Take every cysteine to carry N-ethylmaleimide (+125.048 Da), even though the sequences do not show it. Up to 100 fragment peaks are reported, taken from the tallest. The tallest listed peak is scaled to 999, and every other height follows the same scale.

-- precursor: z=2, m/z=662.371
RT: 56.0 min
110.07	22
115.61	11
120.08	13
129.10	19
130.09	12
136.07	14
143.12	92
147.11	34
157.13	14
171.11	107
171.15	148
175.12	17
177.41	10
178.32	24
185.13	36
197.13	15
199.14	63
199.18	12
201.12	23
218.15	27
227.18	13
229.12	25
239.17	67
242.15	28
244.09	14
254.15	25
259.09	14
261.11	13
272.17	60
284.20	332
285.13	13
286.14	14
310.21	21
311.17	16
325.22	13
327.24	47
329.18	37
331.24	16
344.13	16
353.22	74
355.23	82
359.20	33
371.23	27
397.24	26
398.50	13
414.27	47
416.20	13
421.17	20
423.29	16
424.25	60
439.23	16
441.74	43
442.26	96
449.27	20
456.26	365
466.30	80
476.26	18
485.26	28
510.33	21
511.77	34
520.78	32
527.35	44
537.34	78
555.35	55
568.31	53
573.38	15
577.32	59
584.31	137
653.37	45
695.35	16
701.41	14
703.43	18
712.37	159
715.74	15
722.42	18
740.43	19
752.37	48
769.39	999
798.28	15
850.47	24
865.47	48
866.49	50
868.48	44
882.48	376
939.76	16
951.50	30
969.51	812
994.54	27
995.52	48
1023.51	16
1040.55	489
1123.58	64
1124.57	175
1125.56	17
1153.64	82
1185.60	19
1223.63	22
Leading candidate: GLLASLGQQPSPR 0.99
Calculated mass: 1322.7306 Da; Intensity explained: 76%; Cleavages seen: 10 of 12; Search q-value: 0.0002; Measured neutral mass: 1322.727 Da
What each peak is: {"y7": 769.39, "y9": 969.51, "y10": 1040.55, "y8": 882.48, "y4": 456.26, "b3": 284.20, "y6": 712.37, "y5": 584.31, "b2": 171.11, "b5": 442.26, "a2": 143.12, "y11": 1153.64, "b4": 355.23, "b6-H2O": 537.34, "b5-H2O": 424.25, "y11++": 577.32, "b6": 555.35, "y11-H2O++": 568.31, "y7-NH3": 752.37, "a5": 414.27, "a4": 327.24, "parent-H2O++": 653.37, "a6": 527.35, "b9": 868.48, "y8++": 441.74, "int. ASLG": 329.18, "int. LA": 185.13, "y10-H2O++": 511.77, "y3": 359.20, "y10++": 520.78, "y9-H2O": 951.50, "y9++": 485.26, "b9-H2O": 850.47, "int. SL": 201.12, "b8": 740.43, "b8-H2O": 722.42, "y9-H2O++": 476.26, "y1": 175.12, "y4-NH3": 439.23, "y10-NH3": 1023.51, "y6-NH3": 695.35, "int. LA-CO": 157.13, "int. LL": 227.18}

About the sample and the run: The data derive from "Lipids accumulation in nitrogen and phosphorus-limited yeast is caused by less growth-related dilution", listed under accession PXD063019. Organisms in this study: Yarrowia lipolytica and Rhodotorula toruloides. Experimental condition: strain: IFO0880; material: cells; method: label-free data-dependent acquisition, Orbitrap Fusion Lumos. The protease here was trypsin. The spectra were recorded with HCD fragmentation.